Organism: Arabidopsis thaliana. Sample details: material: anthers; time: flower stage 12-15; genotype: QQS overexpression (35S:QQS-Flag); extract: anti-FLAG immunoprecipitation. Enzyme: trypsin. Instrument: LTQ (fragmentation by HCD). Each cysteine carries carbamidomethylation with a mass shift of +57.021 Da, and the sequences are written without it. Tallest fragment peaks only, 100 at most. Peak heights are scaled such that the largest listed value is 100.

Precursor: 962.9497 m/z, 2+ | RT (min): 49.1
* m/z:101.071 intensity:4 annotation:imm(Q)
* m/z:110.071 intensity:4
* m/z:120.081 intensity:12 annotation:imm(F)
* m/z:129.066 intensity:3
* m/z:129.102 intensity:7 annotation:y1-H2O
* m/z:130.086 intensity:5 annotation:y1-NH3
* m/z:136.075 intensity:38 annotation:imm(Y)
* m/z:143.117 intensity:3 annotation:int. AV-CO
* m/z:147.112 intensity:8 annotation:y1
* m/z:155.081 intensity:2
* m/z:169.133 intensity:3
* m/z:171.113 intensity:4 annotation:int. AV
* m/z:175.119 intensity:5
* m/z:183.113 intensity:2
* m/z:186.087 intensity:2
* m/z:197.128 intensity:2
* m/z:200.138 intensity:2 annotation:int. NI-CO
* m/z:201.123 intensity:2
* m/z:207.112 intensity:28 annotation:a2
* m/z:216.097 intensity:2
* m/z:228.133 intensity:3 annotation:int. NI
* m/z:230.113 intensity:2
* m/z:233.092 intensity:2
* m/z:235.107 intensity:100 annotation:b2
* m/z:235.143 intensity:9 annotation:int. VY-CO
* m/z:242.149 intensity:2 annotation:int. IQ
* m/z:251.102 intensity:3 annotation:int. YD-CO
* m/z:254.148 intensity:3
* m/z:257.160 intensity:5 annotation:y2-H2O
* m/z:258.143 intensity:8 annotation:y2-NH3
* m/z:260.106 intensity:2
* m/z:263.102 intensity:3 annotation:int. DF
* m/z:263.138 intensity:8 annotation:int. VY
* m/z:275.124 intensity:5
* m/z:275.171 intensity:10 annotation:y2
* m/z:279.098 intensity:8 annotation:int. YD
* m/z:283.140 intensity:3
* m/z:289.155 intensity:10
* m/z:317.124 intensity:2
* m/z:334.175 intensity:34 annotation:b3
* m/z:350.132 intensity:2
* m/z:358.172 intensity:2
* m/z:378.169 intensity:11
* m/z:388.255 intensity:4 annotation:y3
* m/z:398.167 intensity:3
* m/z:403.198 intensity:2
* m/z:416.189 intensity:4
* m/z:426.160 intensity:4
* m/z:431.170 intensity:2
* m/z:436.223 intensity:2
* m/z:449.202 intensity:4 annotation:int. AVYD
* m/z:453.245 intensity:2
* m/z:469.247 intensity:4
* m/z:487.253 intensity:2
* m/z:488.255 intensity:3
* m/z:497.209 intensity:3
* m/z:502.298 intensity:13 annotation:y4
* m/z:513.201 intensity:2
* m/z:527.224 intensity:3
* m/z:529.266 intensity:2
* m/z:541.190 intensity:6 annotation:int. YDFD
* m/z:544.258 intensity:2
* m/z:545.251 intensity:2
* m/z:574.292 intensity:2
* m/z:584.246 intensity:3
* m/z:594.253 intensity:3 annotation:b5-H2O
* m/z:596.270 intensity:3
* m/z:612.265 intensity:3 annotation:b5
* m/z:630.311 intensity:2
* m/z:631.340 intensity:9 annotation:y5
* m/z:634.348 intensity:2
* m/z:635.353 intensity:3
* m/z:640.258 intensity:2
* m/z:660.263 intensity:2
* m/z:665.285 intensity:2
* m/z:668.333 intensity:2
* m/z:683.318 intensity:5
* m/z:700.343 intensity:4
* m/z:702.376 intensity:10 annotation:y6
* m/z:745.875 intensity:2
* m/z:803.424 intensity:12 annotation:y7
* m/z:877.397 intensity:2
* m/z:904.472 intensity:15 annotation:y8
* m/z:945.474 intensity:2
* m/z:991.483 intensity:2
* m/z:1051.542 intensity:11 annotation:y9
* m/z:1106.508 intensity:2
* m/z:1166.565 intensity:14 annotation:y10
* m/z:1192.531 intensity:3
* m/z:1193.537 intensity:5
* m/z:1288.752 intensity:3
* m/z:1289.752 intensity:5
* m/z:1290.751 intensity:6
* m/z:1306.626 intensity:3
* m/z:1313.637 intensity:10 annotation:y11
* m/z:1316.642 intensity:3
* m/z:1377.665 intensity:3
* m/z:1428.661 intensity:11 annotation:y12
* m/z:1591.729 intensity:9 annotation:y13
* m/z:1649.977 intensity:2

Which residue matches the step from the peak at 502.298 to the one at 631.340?
A difference of 129.042 is observed; it matches glutamate (E), residue mass 129.043.

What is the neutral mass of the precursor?
Neutral mass = 2 × (m/z − 1.00728) = 1923.885 Da.

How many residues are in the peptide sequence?
A total of 16 residues.

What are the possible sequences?
YAVYDFDFTTAENIQK (99%)

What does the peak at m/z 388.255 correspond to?
Assignment for m/z 388.255: y3, i.e. the last 3 residues (IQK), charge 1+.

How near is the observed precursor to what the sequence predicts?
That is an error of -2.2 ppm, since the calculated m/z is 962.9518.

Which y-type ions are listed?
y1, y2, y3, y4, y5, y6, y7, y8, y9, y10, y11, y12 and y13.